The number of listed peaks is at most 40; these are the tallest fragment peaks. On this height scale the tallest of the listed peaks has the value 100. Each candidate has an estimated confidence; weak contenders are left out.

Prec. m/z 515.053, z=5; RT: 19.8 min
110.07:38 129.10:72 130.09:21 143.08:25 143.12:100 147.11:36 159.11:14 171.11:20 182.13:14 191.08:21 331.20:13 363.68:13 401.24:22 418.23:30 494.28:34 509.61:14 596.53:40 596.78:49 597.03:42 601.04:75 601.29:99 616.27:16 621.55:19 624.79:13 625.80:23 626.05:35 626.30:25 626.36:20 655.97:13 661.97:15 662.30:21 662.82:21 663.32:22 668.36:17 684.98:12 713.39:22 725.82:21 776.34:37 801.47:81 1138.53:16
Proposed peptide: AVGRLEAVSHTSDMHRGYADSPSK (confidence 0.90)
Chemical formula: C107H171N35O37S | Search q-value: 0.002 | Residues whose order the peaks leave open: A1-V2, G3-E6, A7-H10, S12-D13, M14-D20, P22-S23
Ions assigned: 110.07 = Imm-H, 129.10 = y1-H2O+, 130.09 = y1-NH3+, 143.12 = a2+, 147.11 = y1+, 171.11 = b2+, 331.20 = y3+, 418.23 = y4+, 616.27 = y11-NH3++, 624.79 = y11++, 626.36 = b6+, 725.82 = y13++, 776.34 = y14++

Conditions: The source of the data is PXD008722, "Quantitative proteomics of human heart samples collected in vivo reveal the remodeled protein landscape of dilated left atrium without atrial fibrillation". Organism(s): Homo sapiens. Conditions of this sample: material: right atrium biopsy; clinical group: mitral valve regurgitation; fraction: 12. Enzyme: trypsin. Note that the data were acquired on Q Exactive with HCD fragmentation.